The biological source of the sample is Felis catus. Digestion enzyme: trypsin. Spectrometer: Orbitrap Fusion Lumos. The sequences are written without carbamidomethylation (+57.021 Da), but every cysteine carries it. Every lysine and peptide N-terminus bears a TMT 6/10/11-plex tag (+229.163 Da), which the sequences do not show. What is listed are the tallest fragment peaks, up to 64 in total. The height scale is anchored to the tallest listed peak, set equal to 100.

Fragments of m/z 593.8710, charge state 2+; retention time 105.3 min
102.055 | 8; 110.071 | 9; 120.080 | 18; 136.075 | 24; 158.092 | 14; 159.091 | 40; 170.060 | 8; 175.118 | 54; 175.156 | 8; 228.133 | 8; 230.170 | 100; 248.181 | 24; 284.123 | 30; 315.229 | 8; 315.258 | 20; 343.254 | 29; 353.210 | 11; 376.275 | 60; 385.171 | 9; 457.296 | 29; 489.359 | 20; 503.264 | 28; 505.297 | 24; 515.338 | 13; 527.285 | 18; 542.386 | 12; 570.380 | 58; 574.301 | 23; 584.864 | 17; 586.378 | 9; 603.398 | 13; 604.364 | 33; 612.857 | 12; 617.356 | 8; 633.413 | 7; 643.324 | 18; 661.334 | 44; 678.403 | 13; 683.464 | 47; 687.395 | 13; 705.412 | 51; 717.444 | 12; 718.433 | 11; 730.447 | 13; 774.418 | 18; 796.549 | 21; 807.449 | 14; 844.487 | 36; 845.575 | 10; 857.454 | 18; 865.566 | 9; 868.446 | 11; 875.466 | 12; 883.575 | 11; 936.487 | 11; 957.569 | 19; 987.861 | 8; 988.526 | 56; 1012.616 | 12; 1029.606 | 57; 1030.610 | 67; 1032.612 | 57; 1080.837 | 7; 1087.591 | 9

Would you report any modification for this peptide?
Negative.

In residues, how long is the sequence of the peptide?
8 amino acid residues.

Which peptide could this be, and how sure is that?
INIILSER [0.99]

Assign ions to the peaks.
102.055: Imm-E, 158.092: y1-NH3+, 175.118: y1+, 230.170: tag ion, 315.258: a1+, 343.254: b1+, 457.296: b2+, 542.386: a3+, 570.380: b3+, 584.864: precursor-H2O++, 617.356: y5+, 683.464: b4+, 730.447: y6+, 796.549: b5+, 844.487: y7+, 865.566: b6-H2O+, 883.575: b6+, 1012.616: b7+

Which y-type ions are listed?
y1, y5, y6 and y7.

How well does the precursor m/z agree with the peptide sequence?
Calc. m/z 593.8715, error -0.8 ppm.

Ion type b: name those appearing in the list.
b1, b2, b3, b4, b5, b6 and b7.

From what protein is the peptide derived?
NIF3-like protein 1 (NIF3L1, A0ABI7ZZB8), residues 361 to 368.